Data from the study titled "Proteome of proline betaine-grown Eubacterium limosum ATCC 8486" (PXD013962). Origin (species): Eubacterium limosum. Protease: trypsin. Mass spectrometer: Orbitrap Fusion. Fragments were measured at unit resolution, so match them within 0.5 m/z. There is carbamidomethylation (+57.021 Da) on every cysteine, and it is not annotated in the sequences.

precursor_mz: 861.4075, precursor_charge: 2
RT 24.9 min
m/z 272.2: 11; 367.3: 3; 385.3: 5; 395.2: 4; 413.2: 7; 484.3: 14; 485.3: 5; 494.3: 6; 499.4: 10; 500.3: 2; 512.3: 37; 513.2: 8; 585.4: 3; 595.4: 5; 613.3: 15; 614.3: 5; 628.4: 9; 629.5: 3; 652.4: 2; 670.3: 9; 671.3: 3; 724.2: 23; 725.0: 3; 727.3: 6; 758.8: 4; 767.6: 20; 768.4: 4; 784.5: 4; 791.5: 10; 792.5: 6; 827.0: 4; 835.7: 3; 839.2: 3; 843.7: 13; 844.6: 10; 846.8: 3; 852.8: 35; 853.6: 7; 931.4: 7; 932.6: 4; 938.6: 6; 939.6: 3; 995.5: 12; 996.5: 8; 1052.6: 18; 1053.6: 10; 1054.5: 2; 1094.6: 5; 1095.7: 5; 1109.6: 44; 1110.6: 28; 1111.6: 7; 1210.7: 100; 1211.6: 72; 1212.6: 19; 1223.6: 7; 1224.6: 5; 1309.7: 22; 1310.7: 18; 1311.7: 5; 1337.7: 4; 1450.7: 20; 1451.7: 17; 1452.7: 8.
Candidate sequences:
1) GMSHVTGGGFYENIPR, 0.99
Mods: none
Calculated mass: 1720.7991 Da
Mass error: +0.8 ppm
Cleavages seen: 13 of 15
From protein: Phosphoribosylformylglycinamidine cyclo-ligase (purM, A0AAC9QVI8)
Position in protein: 244-259
Taxon: Eubacterium limosum
Measured neutral mass: 1720.800 Da
Residues the ladder does not order: G1-M2, P15-R16
Peak labels: 272.2 y2 | 367.3 y3-H2O | 395.2 b4-H2O | 413.2 b4 | 484.3 a5 | 494.3 b5-H2O | 499.4 y4 | 500.3 y4 isotope | 512.3 b5 | 513.2 b5 isotope | 585.4 a6 | 595.4 b6-H2O | 613.3 b6 | 614.3 b6 isotope | 628.4 y5 | 629.5 y5 isotope | 652.4 b7-H2O | 670.3 b7 | 671.3 b7 isotope | 724.2 y13++ | 727.3 b8 | 767.6 y14++ | 784.5 b9 | 791.5 y6 | 792.5 y6 isotope | 852.8 p-H2O++ | 931.4 b10 | 932.6 b10 isotope | 938.6 y7 | 939.6 y7 isotope | 995.5 y8 | 996.5 y8 isotope | 1052.6 y9 | 1053.6 y9 isotope | 1094.6 b11 | 1109.6 y10 | 1110.6 y10 isotope | 1210.7 y11 | 1211.6 y11 isotope | 1223.6 b12 | 1224.6 b12 isotope | 1309.7 y12 | 1310.7 y12 isotope | 1337.7 b13 | 1450.7 b14 | 1451.7 b14 isotope